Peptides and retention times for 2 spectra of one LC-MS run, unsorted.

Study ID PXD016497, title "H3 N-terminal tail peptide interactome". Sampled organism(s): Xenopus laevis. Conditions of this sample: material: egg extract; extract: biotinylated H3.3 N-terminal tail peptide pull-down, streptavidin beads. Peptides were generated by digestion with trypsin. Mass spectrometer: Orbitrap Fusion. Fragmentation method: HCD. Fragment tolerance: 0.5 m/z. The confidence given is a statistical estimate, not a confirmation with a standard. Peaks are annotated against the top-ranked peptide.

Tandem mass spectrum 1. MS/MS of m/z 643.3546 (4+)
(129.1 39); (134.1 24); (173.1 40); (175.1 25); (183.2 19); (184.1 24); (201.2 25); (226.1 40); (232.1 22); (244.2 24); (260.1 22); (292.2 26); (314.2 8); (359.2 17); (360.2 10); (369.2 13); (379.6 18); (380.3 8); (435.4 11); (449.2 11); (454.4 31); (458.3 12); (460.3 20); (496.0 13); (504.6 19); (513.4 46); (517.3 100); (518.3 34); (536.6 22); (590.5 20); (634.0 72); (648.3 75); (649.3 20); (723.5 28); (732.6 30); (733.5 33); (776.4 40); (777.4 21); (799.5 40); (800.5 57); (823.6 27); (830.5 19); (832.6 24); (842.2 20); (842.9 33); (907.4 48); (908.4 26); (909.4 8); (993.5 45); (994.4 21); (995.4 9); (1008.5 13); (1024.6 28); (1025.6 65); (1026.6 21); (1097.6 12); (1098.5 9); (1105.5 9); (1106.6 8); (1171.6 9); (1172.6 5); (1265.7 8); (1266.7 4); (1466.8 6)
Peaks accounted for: 173.1: a2; 175.1: y1; 183.2: b2-H2O; 201.2: b2; 359.2: y3; 454.4: y8 2+; 460.3: y4; 517.3: y5; 518.3: y5 iso1; 648.3: y6; 649.3: y6 iso1; 733.5: b14 2+; 776.4: y7; 777.4: y7 iso1; 799.5: b23 3+; 823.6: b16-H2O 2+; 832.6: b16 2+; 842.9: y16 2+; 907.4: y8; 908.4: y8 iso1; 1008.5: y9; 1097.6: b10 or b21-H2O 2+; 1105.5: y10; 1265.7: b12; 1266.7: b12 iso1
ID: SLPPHQKVPLPALSPTMQMGTIAR
Conf.: 0.99
RT: 59.0 min

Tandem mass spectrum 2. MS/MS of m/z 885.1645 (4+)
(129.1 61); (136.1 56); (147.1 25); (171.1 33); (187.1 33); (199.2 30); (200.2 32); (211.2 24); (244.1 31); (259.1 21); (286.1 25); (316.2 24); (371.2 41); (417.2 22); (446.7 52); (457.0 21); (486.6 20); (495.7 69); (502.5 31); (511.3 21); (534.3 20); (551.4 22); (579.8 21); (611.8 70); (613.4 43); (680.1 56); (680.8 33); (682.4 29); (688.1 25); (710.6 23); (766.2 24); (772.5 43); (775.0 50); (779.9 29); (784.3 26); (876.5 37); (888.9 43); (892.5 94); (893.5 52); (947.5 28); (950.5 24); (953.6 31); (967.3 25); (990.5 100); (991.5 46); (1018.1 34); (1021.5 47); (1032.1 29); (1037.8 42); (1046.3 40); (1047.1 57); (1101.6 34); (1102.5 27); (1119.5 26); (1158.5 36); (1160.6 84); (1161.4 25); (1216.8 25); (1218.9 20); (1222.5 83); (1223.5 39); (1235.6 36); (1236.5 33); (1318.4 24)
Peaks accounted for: 129.1: y1-H2O; 136.1: imm. Y; 147.1: y1; 171.1: a2; 199.2: b2; 371.2: b4; 495.7: y8 2+; 511.3: y9-H3PO4 2+; 534.3: b5; 613.4: y5; 682.4: y6-H3PO4; 775.0: b14 2+; 888.9: b16 2+; 892.5: y8-H3PO4 or y23 3+; 953.6: b17 2+; 990.5: y8; 991.5: y8 iso1; 1018.1: b18 2+; 1046.3: b19 2+; 1119.5: y9; 1160.6: b21 2+; 1235.6: y11-H3PO4; 1236.5: y11-H3PO4 iso1
ID: PTGDYDSKPSWADQVEEEGIDVEPLS[Phospho]PQIKK
Conf.: 0.95
RT: 74.5 min